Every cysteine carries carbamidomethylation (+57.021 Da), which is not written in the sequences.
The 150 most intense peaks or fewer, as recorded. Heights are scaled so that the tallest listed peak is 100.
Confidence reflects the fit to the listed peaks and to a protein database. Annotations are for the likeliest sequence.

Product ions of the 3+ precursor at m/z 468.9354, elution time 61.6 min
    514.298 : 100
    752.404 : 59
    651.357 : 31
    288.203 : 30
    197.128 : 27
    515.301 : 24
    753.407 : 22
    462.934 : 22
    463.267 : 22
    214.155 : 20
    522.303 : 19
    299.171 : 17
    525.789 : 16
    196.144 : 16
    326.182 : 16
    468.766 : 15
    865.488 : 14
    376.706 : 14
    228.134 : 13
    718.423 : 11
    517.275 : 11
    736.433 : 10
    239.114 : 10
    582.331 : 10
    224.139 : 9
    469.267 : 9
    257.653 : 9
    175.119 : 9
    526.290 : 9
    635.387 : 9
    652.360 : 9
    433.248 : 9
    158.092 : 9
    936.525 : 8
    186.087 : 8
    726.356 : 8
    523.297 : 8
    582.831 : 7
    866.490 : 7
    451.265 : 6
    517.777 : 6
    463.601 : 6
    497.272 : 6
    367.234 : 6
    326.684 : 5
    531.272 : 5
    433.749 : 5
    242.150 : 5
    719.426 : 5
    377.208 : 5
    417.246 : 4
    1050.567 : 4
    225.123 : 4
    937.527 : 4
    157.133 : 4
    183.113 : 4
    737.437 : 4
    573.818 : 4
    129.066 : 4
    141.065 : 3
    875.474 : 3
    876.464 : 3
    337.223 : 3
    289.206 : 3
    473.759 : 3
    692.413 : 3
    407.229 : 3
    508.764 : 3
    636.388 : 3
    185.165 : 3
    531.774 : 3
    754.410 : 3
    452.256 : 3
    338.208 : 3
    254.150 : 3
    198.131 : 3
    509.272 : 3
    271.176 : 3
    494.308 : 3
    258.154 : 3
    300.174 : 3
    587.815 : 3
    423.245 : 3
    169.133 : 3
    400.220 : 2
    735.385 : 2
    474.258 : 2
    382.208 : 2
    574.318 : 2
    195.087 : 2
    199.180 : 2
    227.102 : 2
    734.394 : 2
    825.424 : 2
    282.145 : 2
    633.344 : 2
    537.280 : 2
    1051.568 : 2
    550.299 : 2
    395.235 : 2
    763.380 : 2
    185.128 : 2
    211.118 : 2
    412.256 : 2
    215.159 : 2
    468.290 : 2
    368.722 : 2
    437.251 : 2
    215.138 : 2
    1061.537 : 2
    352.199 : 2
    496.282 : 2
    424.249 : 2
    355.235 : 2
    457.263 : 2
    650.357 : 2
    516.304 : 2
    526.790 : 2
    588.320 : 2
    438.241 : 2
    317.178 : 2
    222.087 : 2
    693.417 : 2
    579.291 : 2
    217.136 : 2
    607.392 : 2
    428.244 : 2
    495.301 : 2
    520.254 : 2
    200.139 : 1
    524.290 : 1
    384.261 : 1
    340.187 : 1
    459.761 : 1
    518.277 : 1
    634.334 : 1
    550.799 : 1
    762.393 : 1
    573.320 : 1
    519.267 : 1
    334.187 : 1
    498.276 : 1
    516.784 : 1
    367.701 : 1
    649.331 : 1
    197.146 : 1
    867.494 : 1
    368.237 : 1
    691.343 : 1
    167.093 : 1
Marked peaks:
mz,ion
157.13,int(AI-CO)
158.09,y1-NH3
175.12,y1
185.13,int(AI)
186.09,int(NA)
197.13,int(IT-H2O)
198.13,int(IT-H2O) iso1
200.14,int(LN-CO)
211.12,int(TH-CO)
214.16,a2
215.14,int(IT)
215.16,a2 iso1
224.14,b2-H2O
225.12,b2-NH3
227.10,int(PE)
228.13,int(LN)
239.11,int(TH)
242.15,b2
257.65,y4^2+
258.15,y4^2+ iso1
271.18,y2-NH3
288.20,y2
289.21,y2 iso1
299.17,int(LNA)
300.17,int(LNA) iso1
317.18,y5-H2O^2+
326.18,y5^2+
326.68,y5^2+ iso1
334.19,int(ITH-H2O)
337.22,b3-H2O
338.21,b3-NH3
340.19,int(PEI)
352.20,int(ITH)
355.24,b3
367.70,y6-H2O^2+
376.71,y6^2+
377.21,y6^2+ iso1
400.22,y3-NH3
412.26,int(LLNA)
417.25,y3
433.25,y7^2+
433.75,y7^2+ iso1
437.25,b8-H2O^2+
451.27,b4-H2O
459.76,y8-H2O^2+
462.93,prec-H2O^3+
463.27,prec-H2O^3+ iso1
463.60,prec-H2O^3+ iso2
497.27,y4-NH3
498.28,y4-NH3 iso1
514.30,y4
515.30,y4 iso1
516.30,y4 iso2
516.78,y9-H2O^2+
517.28,y9-NH3^2+
517.78,y9-NH3^2+ iso1
518.28,y9-NH3^2+ iso2
522.30,b5-H2O
525.79,y9^2+
526.29,y9^2+ iso1
526.79,y9^2+ iso2
550.30,b10-H2O^2+
550.80,b10-H2O^2+ iso1
573.32,y10-H2O^2+
573.82,y10-NH3^2+
574.32,y10-NH3^2+ iso1
582.33,y10^2+
582.83,y10^2+ iso1
633.34,y5-H2O
634.33,y5-NH3
635.39,b6-H2O
636.39,b6-H2O iso1
651.36,y5
652.36,y5 iso1
734.39,y6-H2O
735.39,y6-NH3
736.43,b7-H2O
737.44,b7-H2O iso1
752.40,y6
753.41,y6 iso1
754.41,y6 iso2
865.49,y7
866.49,y7 iso1
867.49,y7 iso2
936.53,y8
937.53,y8 iso1
1050.57,y9
1051.57,y9 iso1
Proposed sequence: QLLNAITHPEIR 0.99
Chemical formula: C62H105N19O18
Theoretical neutral mass: 1403.7885 Da
Bonds covered: 10 of 11
Source protein: Dephospho-CoA kinase domain-containing protein (DCAKD, Q8WVC6)
Residues: 81-92
Protein's organism: Homo sapiens
Measured neutral mass: 1403.784 Da

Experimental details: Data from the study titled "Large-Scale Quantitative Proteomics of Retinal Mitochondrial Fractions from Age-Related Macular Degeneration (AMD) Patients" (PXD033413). Source organism: Homo sapiens. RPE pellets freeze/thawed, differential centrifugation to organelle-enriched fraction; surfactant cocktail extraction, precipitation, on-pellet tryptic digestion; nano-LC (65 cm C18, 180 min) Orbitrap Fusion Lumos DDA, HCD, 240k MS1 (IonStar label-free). Sample details: material: retinal pigment epithelium, organelle-enriched fraction; clinical group: early AMD (Minnesota Grading System stage 2). For digestion, trypsin was used. Spectra were acquired on Orbitrap Fusion Lumos.